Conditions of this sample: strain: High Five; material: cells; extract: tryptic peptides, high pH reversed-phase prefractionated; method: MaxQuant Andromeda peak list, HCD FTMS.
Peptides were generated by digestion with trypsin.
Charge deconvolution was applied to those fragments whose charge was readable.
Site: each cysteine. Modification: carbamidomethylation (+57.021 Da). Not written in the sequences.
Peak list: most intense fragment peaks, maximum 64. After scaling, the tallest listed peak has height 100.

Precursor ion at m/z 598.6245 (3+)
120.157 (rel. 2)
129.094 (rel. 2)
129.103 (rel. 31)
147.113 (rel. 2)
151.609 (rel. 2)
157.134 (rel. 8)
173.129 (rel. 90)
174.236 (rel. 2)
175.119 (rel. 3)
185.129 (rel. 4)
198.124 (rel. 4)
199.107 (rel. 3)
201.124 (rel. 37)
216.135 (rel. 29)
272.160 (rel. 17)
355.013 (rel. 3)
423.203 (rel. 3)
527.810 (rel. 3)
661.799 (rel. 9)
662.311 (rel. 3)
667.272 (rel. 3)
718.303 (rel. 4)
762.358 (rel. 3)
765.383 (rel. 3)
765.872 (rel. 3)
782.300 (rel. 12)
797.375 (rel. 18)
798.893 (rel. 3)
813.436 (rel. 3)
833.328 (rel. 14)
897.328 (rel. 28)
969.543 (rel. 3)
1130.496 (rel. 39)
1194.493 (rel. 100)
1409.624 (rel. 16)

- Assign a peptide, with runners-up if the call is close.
  SLAISKPTVN(+0.98)DEDM(+15.99)TR
Estimated confidence: 0.99

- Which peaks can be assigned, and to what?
  175.12 [y1]; 423.20 [y3]; 667.27 [y5]; 782.30 [y6]; 897.33 [y7]; 1194.49 [y10]; 661.80 [y11++]; 1409.62 [y12]; 797.38 [y14++]; 201.12 [b2]; 272.16 [b3]; 718.30 [y6-CH4SO]; 833.33 [y7-CH4SO]; 1130.50 [y10-CH4SO]; 173.13 [a2]; 157.13 [int(LA-CO)]; 185.13 [int(LA)]; 198.12 [int(SK-H2O)]; 199.11 [int(PT)]; 216.14 [int(SK)]

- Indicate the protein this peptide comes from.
  vesicle-fusing ATPase (LOC113496395, A0A7E5VSR8, Trichoplusia ni), residues 413 to 428.

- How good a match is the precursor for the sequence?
  The computed m/z is 598.6244; the error is therefore +0.2 ppm.

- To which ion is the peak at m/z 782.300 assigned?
  Ion y6 is the peak at m/z 782.300: the last 6 residues (DEDMTR), charge 1+.